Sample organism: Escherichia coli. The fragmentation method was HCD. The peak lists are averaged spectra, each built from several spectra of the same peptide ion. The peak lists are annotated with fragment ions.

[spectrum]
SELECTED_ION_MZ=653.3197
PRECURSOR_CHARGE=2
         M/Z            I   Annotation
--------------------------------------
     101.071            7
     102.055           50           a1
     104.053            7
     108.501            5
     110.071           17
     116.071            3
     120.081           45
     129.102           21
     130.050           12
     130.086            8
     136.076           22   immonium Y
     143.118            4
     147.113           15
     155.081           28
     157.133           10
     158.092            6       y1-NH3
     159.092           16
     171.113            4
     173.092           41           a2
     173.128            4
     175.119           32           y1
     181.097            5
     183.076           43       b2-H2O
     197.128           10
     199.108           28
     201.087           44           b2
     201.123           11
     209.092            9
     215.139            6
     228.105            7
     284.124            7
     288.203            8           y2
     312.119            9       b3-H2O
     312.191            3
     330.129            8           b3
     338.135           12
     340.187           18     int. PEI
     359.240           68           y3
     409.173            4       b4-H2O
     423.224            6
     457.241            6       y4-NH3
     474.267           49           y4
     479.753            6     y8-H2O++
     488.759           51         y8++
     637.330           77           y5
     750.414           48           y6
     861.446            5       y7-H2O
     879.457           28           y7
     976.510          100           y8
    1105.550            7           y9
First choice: EAEPEIYN(+0.98)AIR
P(correct): 99%
PTMs: deamidation on N8
Molecular formula: C57H88N14O21
Theoretical neutral mass: 1304.6248 Da
Share of listed intensity explained: 70%
Protein's organism: Escherichia coli